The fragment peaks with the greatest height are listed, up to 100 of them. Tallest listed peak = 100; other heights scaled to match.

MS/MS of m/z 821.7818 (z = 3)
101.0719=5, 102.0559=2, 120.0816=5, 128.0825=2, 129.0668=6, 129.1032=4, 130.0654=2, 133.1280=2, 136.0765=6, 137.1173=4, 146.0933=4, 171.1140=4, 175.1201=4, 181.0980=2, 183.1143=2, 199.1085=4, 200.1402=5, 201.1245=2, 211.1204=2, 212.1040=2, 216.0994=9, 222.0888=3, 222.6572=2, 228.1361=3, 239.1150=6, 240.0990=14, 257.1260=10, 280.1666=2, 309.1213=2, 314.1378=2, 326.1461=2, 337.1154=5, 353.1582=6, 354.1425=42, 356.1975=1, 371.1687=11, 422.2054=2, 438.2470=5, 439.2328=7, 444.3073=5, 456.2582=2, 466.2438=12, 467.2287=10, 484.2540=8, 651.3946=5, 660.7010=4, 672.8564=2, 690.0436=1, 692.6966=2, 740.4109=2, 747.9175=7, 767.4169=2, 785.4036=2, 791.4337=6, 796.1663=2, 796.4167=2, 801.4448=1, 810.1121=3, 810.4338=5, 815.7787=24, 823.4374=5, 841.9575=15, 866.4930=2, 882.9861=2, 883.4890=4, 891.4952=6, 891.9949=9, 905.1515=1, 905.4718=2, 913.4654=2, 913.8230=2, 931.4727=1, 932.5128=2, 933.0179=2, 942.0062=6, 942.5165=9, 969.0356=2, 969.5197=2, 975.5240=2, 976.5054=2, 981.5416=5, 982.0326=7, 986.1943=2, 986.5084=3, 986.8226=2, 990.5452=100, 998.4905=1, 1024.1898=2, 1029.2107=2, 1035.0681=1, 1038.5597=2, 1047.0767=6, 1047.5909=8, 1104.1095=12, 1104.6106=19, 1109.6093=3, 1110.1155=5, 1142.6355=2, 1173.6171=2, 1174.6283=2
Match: QQNLPTVTSPGNLMVVQPDRIR (confidence 99%)
Modifications: none | Formula: C105H179N33O33S | Calculated mass: 2462.3064 Da | Mass error: +7.0 ppm | Matched intensity: 67% | Cleavages seen: 9 of 21 | Taxon: Homo sapiens | Measured neutral mass: 2462.324 Da
Fragment annotation: 101.0719 = a1 | 171.1140 = internal PT-CO | 175.1201 = y1 | 181.0980 = internal PT-H2O | 183.1143 = internal TV-H2O | 199.1085 = internal PT | 200.1402 = internal NL-CO | 201.1245 = internal TV | 222.6572 = y3^2 | 228.1361 = internal NL | 239.1150 = b2-H2O | 240.0990 = b2-NH3 | 257.1260 = b2 | 353.1582 = b3-H2O | 354.1425 = b3-NH3 | 356.1975 = internal QNL | 371.1687 = b3 | 444.3073 = y3 | 456.2582 = a4 | 466.2438 = b4-H2O | 467.2287 = b4-NH3 | 484.2540 = b4 | 747.9175 = y13^2 | 767.4169 = y6-NH3 | 791.4337 = y14^2 | 815.7787 = precursor-H2O^3 | 841.9575 = y15^2 | 866.4930 = y7-NH3 | 882.9861 = y16-NH3^2 | 891.4952 = y16^2 | 891.9949 = y16^2 isotope | 933.0179 = y17-H2O^2 | 981.5416 = y18-H2O^2 | 982.0326 = y18-NH3^2 | 990.5452 = y18^2 | 1047.0767 = y19^2 | 1104.1095 = y20^2 | 1104.6106 = y20^2 isotope

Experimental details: Sample source (organism): Homo sapiens. Conditions of this sample: extract: whole proteome; method: triplex SILAC (light/medium/heavy), basic reversed-phase fractionation, Q Exactive; silac mix: light DMSO, medium lenalidomide 1 uM, heavy lenalidomide 10 uM; fraction: 15. Peptides were produced with trypsin as the protease. Tandem mass spectra were obtained by HCD.